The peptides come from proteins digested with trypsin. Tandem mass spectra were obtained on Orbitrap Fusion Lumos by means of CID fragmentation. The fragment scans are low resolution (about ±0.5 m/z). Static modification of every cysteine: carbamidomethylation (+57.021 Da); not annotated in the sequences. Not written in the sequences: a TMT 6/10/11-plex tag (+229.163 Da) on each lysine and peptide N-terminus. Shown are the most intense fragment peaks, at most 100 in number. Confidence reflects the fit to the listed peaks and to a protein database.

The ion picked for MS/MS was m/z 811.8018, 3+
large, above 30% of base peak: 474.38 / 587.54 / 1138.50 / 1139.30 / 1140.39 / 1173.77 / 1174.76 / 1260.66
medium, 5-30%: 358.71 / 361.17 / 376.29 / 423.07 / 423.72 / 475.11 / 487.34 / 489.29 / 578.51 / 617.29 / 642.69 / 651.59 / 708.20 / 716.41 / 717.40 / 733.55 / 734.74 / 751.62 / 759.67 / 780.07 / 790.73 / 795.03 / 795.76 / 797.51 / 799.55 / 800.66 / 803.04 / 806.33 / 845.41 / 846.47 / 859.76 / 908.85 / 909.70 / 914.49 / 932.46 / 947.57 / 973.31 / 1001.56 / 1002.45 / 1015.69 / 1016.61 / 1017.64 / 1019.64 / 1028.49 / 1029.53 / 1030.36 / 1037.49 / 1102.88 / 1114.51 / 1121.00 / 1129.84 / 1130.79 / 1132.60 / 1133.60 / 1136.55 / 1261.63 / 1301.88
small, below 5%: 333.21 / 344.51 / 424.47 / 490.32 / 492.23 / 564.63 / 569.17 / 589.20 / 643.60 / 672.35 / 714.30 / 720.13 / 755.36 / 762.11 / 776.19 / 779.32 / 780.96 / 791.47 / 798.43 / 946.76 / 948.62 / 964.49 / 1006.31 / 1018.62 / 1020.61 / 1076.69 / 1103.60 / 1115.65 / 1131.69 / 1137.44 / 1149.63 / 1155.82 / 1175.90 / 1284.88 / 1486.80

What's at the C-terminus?
Lysine, symbol K.

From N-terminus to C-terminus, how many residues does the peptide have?
Length: 15 residues.

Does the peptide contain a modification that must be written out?
The answer is no.

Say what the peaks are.
587.54: y6 2+
1173.77: y6
1174.76: y6 isotope
1260.66: b9
474.38: y4 2+
716.41: b4
1029.53: b14 2+
1261.63: b9 isotope
845.41: b5
1019.64: b7
795.03: y10 2+
859.76: y11 2+
617.29: b3
1037.49: y14 2+
733.55: y2
751.62: y9 2+
1132.60: b8
376.29: y1
846.47: b5 isotope
708.20: y8 2+
651.59: y7 2+
947.57: y4
932.46: b6
489.29: b2
1133.60: b8 isotope
717.40: b4 isotope
1301.88: y7
361.17: b1
734.74: y2 isotope
973.31: y13 2+
914.49: b6-H2O
1076.69: y5
1155.82: y6-H2O
948.62: y4 isotope
1486.80: b11
333.21: a1

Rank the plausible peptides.
1. MQQVESSLQPETLKK, probability 99%

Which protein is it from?
Serine protease inhibitor 2.1 (P09005), residues 80 to 94 (not unique: other genes encoding it, 3).

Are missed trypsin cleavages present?
The sequence shows 1: after K14.

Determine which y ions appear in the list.
y1, y2, y4, y5, y6, y7, y8, y9, y10, y11, y13 and y14.

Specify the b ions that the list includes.
b1, b2, b3, b4, b5, b6, b7, b8, b9, b11 and b14.